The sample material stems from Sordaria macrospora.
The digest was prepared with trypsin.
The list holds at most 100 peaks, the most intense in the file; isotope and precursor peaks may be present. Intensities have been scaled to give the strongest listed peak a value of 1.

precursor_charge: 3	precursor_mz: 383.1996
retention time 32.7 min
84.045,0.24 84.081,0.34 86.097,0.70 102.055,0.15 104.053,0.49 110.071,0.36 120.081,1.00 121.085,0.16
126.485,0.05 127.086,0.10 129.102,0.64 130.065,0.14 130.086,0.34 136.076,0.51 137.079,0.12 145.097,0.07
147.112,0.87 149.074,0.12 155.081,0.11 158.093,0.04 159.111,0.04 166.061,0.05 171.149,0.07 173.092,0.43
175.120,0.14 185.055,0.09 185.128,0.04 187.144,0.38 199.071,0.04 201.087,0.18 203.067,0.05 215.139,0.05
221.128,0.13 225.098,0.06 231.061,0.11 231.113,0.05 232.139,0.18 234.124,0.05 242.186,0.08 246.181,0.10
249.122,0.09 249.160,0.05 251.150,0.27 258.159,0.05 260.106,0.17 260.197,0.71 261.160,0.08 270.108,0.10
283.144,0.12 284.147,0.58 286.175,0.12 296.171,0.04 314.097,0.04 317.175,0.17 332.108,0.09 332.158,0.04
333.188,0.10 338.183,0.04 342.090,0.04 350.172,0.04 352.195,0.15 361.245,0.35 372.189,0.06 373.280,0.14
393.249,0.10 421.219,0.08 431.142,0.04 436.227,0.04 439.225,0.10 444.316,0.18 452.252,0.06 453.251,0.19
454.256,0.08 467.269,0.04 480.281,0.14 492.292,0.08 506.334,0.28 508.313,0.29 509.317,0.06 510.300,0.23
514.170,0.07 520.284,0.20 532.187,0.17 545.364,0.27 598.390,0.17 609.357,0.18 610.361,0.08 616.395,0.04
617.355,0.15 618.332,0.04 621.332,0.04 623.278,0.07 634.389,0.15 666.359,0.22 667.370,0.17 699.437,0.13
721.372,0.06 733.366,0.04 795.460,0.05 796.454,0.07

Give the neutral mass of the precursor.
By the relation M = (m/z − 1.00728) × 3, M is 1146.577 Da.

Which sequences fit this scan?
AEDDTATAILK [secure, 99%]

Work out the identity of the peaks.
84.045 -> Imm-E-H2O, 84.081 -> Imm-K-NH3, 86.097 -> Imm-L/I, 102.055 -> Imm-E, 129.102 -> y1-H2O, 130.086 -> y1-NH3, 147.112 -> y1, 173.092 -> a2, 187.144 -> y3²⁺, 201.087 -> b2, 242.186 -> y2-H2O, 260.197 -> y2, 286.175 -> int TAI, 314.097 -> int DDT-H2O, 332.108 -> int DDT, 373.280 -> y3, 431.142 -> b4, 444.316 -> y4, 532.187 -> b5, 545.364 -> y5, 598.390 -> y6-H2O, 616.395 -> y6, 699.437 -> y7-H2O
Likely interfering peptide: TLHSVTFTIK (3+, m/z 382.89): 215.139 -> b2, 352.195 -> b3, 361.245 -> y3, 508.313 -> y4, 609.357 -> y5, 795.460 -> y7